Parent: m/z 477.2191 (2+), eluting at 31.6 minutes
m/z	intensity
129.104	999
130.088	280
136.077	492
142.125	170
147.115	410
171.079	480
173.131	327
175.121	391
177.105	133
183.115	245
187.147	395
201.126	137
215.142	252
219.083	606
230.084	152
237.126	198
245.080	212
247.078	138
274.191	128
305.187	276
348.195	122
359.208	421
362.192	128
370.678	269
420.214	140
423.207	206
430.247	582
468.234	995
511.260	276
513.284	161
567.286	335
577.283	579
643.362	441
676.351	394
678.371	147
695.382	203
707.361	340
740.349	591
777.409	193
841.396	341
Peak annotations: 175.121 [y1 +R] | 423.207 [y3 +TM[Oxidation]] | 707.361 [y6 +GNI] | 247.078 [b2 +DM] | 219.083 [a2]
Match: DMGNITM[Oxidation]R
Est. probability: 90%
PTMs: oxidation on M7; Molecular formula: C36H64N12O14S2; Theoretical neutral mass: 952.4106 Da; Precursor error: +13.6 ppm; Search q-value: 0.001; Neutral mass: 952.424 Da; Residues the ladder does not order: D1-M2, G3-I5, T6-M7

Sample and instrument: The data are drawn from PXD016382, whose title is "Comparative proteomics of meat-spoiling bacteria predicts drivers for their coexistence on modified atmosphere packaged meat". Enzyme: trypsin. Instrument: Q Exactive HF-X, HCD.